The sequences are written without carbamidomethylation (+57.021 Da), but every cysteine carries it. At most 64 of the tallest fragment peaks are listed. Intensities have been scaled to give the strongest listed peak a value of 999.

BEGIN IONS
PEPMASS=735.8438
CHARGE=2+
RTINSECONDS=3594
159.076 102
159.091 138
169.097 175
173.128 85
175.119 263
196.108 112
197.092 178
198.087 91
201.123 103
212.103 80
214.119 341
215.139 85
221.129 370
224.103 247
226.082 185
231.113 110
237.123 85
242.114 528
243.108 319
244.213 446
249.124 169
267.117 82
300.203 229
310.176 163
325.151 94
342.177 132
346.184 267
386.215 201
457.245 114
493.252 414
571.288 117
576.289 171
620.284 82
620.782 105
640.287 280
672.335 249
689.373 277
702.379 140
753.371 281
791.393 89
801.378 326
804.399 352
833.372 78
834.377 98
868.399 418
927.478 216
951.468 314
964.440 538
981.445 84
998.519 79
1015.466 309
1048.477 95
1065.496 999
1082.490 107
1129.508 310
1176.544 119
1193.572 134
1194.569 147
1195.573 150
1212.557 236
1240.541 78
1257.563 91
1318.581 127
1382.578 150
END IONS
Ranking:
1. VNQNFDLM(+15.99)FGNR, probability 0.99
Chemical formula: C63H95N19O20S
Calculated monoisotopic mass: 1469.6721 Da
Intensity explained: 40%
Cleavages seen: 9 of 11
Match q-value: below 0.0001
From protein: Tubulin alpha chain (EHI_010530, C4LYU0)
Location: 397-408
Taxon: Entamoeba histolytica
Measured neutral mass: 1469.673 Da
Order not shown by the fragments: V1-N2, G10-N11
Explained peaks: 868.399 = y7 | 493.252 = y4 | 804.399 = y7-CH4SO | 214.119 = b2 | 951.468 = y8-CH4SO | 1129.508 = y9 | 1015.466 = y8 | 753.371 = y6 | 640.287 = y5 | 689.373 = y6-CH4SO | 346.184 = y3 | 175.119 = y1 | 197.092 = b2-NH3 | 576.289 = y5-CH4SO | 1195.573 = y10-CH4SO iso2 | 1194.569 = y10-CH4SO iso1 | 1193.572 = y10-CH4SO | 342.177 = b3 | 196.108 = b2-H2O | 620.782 = y10-H2O++ iso1 | 325.151 = b3-NH3 | 1257.563 = y10 | 620.284 = y10-H2O++ | 1240.541 = y10-NH3

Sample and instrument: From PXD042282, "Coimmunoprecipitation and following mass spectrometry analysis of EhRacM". Sample species: Entamoeba histolytica HM-1:IMSS. Enzyme used for proteolysis: trypsin. Note that the instrument was Orbitrap Fusion Lumos.